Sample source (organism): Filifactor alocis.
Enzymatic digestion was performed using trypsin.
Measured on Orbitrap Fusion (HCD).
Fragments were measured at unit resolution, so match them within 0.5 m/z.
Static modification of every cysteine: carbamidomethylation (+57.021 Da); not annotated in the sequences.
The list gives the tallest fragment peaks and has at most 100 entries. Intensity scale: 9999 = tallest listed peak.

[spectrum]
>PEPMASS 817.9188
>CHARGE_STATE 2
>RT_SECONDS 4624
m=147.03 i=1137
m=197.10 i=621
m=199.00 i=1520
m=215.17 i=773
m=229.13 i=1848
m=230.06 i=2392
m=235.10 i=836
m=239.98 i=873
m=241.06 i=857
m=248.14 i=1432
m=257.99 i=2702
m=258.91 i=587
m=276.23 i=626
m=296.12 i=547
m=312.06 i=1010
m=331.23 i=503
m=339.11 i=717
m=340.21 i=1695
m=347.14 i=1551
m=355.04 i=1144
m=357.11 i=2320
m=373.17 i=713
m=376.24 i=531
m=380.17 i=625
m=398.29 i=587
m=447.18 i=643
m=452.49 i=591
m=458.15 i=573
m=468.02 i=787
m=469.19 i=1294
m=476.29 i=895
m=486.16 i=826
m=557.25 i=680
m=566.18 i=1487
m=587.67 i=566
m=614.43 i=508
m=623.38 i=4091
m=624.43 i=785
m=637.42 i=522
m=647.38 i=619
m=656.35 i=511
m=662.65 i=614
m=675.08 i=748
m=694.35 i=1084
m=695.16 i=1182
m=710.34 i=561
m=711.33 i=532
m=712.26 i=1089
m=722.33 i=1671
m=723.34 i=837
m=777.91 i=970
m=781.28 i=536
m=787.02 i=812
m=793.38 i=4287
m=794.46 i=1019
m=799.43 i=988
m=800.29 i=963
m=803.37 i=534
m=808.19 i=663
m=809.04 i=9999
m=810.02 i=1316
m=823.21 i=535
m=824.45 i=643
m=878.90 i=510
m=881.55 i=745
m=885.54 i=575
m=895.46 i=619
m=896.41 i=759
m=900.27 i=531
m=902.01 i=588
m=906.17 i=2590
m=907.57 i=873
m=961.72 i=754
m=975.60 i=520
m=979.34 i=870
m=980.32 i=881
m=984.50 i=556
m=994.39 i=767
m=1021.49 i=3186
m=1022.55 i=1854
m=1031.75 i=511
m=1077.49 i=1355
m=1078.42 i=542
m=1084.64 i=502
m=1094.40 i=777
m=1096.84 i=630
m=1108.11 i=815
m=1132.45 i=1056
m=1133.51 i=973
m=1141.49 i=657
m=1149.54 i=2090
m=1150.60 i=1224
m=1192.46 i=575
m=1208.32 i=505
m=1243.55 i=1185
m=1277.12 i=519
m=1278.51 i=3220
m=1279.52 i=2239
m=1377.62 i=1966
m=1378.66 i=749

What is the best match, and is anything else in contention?
QEVEQDLAVFEVTK - high

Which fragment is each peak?
147.03 y1, 248.14 y2, 347.14 y3, 476.29 y4, 623.38 y5, 722.33 y6, 793.38 y7, 1021.49 y9, 1149.54 y10, 1278.51 y11, 1377.62 y12, 257.99 b2, 357.11 b3, 486.16 b4, 239.98 b2-H2O, 339.11 b3-H2O, 340.21 b3-NH3, 469.19 b4-NH3, 712.26 b6-NH3, 824.45 b7-H2O, 895.46 b8-H2O, 896.41 b8-NH3, 994.39 b9-H2O, 1141.49 b10-H2O, 230.06 a2 or y2-H2O, 809.04 prec-H2O 2+, 624.43 y5 13C, 723.34 y6 13C, 794.46 y7 13C, 1022.55 y9 13C, 1150.60 y10 13C, 1279.52 y11 13C, 1378.66 y12 13C

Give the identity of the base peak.
The m/z 809.04 peak is prec-H2O 2+, meaning the whole peptide after loss of water.